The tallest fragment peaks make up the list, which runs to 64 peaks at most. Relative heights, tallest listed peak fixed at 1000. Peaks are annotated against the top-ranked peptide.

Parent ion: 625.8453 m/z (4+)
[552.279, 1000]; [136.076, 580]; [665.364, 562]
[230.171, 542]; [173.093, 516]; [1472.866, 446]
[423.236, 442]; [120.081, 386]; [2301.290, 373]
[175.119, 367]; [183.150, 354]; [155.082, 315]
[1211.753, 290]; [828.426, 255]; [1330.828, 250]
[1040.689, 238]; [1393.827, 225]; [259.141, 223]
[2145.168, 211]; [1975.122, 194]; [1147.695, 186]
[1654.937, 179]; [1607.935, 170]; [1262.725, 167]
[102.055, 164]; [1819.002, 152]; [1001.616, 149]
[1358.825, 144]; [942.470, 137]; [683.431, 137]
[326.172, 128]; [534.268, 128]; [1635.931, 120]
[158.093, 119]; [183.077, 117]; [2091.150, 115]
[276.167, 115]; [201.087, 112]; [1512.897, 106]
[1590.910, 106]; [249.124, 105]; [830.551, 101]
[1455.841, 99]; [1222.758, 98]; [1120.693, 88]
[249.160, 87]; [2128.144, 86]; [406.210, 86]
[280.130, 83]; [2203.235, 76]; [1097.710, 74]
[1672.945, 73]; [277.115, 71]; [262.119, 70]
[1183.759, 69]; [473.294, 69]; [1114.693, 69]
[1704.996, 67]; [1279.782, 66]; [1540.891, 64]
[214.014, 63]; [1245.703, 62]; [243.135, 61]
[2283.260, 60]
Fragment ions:
y1: 175.119
y2: 276.167
y3: 423.236
y4: 552.279
y5: 665.364
y6: 828.426
y7: 942.470
y12: 1975.122
y14: 2203.235
b2: 201.087
b11: 1672.945
y1-NH3: 158.093
y2-NH3: 259.141
y3-NH3: 406.210
y4-H2O: 534.268
y15-NH3: 2283.260
b2-H2O: 183.077
b3-H2O: 280.130
b7-H2O: 1222.758
b8-H2O: 1279.782
b9-H2O: 1393.827
b10-H2O: 1540.891
b11-H2O: 1654.937
a1: 102.055
a2: 173.093
int. IE: 243.135
int. FT: 249.124
int. NF: 262.119
int. PID: 326.172
int. DK(tmt): 473.294
int. PIDK(tmt): 683.431
int. DK(tmt)K(tmt): 830.551
int. PIDK(tmt)K(tmt): 1040.689
int. PIDK(tmt)K(tmt)G: 1097.710
immonium F: 120.081
immonium Y: 136.076
cleaved tag: 230.171
Proposed sequence: EAPIDK(tmt)K(tmt)GNFNYIEFTR (prob. 0.99)
Modified residues: a TMT 6/10/11-plex tag on K6 and a TMT 6/10/11-plex tag on K7
Formula: C109[13C]8H180N26[15N]2O32
Theoretical neutral mass: 2499.3528 Da
Share of listed intensity explained: 64%
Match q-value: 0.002
Measured neutral mass: 2499.352 Da

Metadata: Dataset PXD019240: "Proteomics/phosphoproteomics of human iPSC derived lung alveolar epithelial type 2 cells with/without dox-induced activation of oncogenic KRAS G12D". Species sampled: Homo sapiens. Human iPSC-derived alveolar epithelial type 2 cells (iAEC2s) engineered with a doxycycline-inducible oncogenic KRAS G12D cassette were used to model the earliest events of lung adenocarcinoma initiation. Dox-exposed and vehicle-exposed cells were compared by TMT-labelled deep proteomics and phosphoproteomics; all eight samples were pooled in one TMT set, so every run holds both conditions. The sample: strain: iPSC line with NKX2-1 GFP and SFTPC tdTomato reporters; material: iPSC-derived alveolar epithelial type 2 cells; genotype: doxycycline-inducible KRAS G12D in AAVS1; extract: whole proteome; tmt mix: doxycycline vs vehicle. Digest: trypsin. Mass spectrometer used: Q Exactive HF-X. Where isotope peaks gave a fragment's charge, it was converted to its singly charged m/z.